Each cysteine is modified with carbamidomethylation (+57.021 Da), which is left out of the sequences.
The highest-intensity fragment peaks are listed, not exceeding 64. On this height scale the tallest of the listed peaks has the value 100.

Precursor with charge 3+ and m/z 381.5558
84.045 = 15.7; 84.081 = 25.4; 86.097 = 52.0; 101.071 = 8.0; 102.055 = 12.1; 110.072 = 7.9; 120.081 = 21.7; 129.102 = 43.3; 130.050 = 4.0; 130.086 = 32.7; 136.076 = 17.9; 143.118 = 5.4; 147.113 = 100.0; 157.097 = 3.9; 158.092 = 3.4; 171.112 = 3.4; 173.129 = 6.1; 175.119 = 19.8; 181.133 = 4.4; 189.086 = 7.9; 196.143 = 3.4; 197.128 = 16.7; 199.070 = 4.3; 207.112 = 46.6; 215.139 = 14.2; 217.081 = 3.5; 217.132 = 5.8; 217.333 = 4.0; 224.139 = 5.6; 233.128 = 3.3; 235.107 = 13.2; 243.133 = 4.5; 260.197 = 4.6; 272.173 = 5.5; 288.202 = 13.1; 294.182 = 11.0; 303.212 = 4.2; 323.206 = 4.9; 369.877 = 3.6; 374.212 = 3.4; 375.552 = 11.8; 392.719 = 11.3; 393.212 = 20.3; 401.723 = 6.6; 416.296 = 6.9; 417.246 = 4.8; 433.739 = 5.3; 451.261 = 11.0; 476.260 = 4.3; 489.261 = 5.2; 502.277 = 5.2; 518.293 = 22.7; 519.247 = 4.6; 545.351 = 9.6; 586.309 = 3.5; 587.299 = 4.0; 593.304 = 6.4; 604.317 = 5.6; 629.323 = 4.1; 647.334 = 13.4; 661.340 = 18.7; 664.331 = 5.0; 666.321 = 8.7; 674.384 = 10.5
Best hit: QLVQEELRK - confident, 99%
Mods: none; Theoretical neutral mass: 1141.6455 Da; Error: +0.0 ppm; Backbone bonds with an ion: 6 of 8; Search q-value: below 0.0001; Source protein: Serine/threonine-protein kinase MRCK beta (Cdc42bpb, Q7TT50); Protein's organism: Mus musculus; Measured neutral mass: 1141.646 Da; Stretches of unproven order: Q1-L2
Ions assigned:
y1	147.113
y2	303.212
y3	416.296
y5	674.384
y6^2	401.723
y7^2	451.261
y1-H2O	129.102
y1-NH3	130.086
y6-H2O^2	392.719
y6-NH3^2	393.212
b2-H2O	224.139
b3-H2O	323.206
a1	101.071
precursor-H2O^3	375.552
immonium E-H2O	84.045
immonium K-NH3	84.081
immonium L/I	86.097
immonium E	102.055

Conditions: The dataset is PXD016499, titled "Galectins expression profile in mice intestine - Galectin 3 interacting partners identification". This sample is of Mus musculus origin. Recorded for this sample: strain: C57BL/6; material: jejunum enterocytes. The proteins were cleaved with trypsin. Precursor fragmentation: HCD.